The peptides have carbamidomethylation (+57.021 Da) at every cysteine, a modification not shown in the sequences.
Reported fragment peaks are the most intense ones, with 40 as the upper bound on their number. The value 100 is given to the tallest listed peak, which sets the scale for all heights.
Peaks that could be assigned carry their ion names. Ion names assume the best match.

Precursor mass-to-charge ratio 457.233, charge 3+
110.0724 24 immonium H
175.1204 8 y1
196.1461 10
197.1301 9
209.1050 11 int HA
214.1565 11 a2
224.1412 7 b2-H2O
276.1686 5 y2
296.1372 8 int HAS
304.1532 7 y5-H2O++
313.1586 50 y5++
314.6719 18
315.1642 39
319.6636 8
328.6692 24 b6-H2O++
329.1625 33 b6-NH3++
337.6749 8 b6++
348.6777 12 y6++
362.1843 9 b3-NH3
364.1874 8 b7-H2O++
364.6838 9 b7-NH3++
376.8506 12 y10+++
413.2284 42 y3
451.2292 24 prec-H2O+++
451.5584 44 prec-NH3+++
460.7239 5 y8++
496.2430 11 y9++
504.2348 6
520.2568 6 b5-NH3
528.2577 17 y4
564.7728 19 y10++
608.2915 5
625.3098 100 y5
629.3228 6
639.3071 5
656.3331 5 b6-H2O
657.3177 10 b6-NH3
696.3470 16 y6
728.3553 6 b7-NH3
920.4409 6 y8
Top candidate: QLHASHAPDHTR (0.99)
PTMs: none
Molecular formula: C57H88N22O18
Calculated mass: 1368.6647 Da
Explained intensity: 84%
Source protein: Tumor necrosis factor alpha-induced protein 3 (TNFAIP3, P21580)
Taxon: Homo sapiens
Residues the ladder does not order: Q1-L2, S5-H6

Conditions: Taxon: Homo sapiens. Protein digestion was performed with trypsin. Precursor fragmentation: HCD.